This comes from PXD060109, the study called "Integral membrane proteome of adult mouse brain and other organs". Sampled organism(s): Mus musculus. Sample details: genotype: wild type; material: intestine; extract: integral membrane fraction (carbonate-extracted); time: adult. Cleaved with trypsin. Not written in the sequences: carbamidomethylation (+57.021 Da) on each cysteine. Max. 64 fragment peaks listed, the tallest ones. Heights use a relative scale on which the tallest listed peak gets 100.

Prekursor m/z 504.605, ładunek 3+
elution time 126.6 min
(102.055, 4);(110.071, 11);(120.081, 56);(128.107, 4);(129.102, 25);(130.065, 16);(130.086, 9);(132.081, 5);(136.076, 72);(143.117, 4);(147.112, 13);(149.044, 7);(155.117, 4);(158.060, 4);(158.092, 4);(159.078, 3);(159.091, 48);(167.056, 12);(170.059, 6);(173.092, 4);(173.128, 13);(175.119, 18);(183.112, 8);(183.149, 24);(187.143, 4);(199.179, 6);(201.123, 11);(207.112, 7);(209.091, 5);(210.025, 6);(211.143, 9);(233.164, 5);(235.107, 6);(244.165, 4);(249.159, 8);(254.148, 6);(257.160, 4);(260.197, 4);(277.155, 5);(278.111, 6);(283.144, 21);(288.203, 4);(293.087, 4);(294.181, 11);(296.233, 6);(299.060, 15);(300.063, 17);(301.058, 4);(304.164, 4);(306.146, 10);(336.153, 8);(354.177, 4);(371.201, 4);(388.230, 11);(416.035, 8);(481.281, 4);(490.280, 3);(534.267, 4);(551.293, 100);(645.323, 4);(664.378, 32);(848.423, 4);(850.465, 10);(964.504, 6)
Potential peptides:
1) VTAYLNWIYNVR (0.99)
Share of listed intensity explained: 53% | Cleavages seen: 7 of 11 | Observed mass: 1510.793 Da
Labelled peaks:
imm(Y): 136.076
y1-NH3: 158.092
imm(W): 159.091
int. TA: 173.092
a2: 173.128
y1: 175.119
b2-H2O: 183.112
b2: 201.123
int. AY-CO: 207.112
int. AY: 235.107
a3: 244.165
int. YL-CO: 249.159
b3-H2O: 254.148
y2-NH3: 257.160
int. YL: 277.155
int. YN: 278.111
int. TAY: 336.153
y3-NH3: 371.201
y3: 388.230
y4-NH3: 534.267
y4: 551.293
b6-NH3: 645.323
y5: 664.378
b7: 848.423
y6: 850.465
y7: 964.504